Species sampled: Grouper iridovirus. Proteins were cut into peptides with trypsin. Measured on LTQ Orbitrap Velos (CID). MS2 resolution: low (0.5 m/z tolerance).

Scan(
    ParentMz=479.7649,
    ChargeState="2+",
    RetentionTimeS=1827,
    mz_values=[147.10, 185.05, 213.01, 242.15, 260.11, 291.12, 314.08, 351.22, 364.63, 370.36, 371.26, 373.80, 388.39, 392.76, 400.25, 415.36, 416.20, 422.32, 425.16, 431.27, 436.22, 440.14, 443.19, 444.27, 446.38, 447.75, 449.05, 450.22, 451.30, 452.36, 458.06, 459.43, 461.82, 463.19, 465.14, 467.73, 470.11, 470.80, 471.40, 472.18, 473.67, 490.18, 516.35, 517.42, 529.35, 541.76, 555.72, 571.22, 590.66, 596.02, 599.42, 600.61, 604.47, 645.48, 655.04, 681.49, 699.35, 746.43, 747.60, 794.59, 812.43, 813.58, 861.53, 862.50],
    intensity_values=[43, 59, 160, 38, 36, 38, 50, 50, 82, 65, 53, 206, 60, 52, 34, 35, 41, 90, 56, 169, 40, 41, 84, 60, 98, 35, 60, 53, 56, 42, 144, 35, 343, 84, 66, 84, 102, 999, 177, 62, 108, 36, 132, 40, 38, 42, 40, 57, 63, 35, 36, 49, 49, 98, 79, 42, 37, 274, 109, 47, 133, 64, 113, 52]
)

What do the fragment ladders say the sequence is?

Charge 2+ and m/z 479.7649 put the neutral mass of the precursor at 957.515 Da.

y-ion series, C-terminus onward, starting at 19.018 (water plus a proton):
y1 147.10: +128.08 = K/Q
y2 260.11: +113.01 = L/I
y3 388.39: +128.28 = K/Q
y4 516.35: +127.96 = K/Q
y5 645.48: +129.13 = E
y6 746.43: +100.95 = T
y7 861.53: +115.10 = D
Last y -> MH+ (whole peptide): 96.99 = P

Beginning at a proton (1.007), read the b ions from the N-terminus:
b2 213.01: +212.00 = a mass that would fit D + P, or L/I + V
b3 314.08: +101.07 = T
b4 443.19: +129.11 = E
b5 571.22: +128.03 = K/Q
b6 699.35: +128.13 = K/Q
b7 812.43: +113.08 = L/I
Taking water and the last b ion from MH+ leaves 128.08 = K/Q

Matched to PDTEKQIK, 957.513 Da calc. The mass differences alone cannot distinguish L from I or K from Q.

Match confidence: secure, 99%
Annotated peaks: 147.10 y1 | 260.11 y2 | 388.39 y3 | 516.35 y4 | 645.48 y5 | 746.43 y6 | 373.80 y6++ | 861.53 y7 | 431.27 y7++ | 213.01 b2 | 314.08 b3 | 443.19 b4 | 571.22 b5 | 699.35 b6 | 812.43 b7 | 242.15 y2-H2O | 422.32 y7-H2O++ | 425.16 b4-H2O | 185.05 a2 | 470.80 p-H2O++ | 517.42 y4 isotope | 747.60 y6 isotope | 813.58 b7 isotope | 862.50 y7 isotope